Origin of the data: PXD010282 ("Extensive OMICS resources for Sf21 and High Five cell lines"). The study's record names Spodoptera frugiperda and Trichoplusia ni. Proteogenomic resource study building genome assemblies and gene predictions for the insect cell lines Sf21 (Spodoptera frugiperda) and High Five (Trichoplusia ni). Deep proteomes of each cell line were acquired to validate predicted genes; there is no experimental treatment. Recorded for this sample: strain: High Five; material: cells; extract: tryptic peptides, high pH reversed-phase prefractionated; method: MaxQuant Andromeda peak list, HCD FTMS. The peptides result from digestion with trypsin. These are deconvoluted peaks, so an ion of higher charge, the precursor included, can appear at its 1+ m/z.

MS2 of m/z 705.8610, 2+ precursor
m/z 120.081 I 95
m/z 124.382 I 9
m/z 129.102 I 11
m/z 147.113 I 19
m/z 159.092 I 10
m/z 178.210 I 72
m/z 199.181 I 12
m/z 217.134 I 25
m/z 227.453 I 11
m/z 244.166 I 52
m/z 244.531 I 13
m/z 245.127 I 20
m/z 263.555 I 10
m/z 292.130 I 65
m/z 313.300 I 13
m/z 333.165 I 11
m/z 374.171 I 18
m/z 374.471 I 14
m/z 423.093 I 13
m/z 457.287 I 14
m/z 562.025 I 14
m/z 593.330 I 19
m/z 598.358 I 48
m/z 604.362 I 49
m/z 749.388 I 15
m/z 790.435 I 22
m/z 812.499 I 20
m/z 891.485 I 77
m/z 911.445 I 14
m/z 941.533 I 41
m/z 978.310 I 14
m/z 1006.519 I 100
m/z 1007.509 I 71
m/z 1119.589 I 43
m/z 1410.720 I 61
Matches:
#1 SGFLDTWFGRPK - 99%
Elemental formula: C67H95N17O17
Intensity explained: 55%
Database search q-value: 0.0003
Observed mass: 1409.707 Da
Identified fragments: 120.08 immonium F; 129.10 y1-H2O; 147.11 y1; 159.09 immonium W; 244.17 y2; 292.13 b3; 457.29 y4; 604.36 y5; 790.44 y6; 891.49 y7; 1006.52 y8; 1119.59 y9; 1410.72 p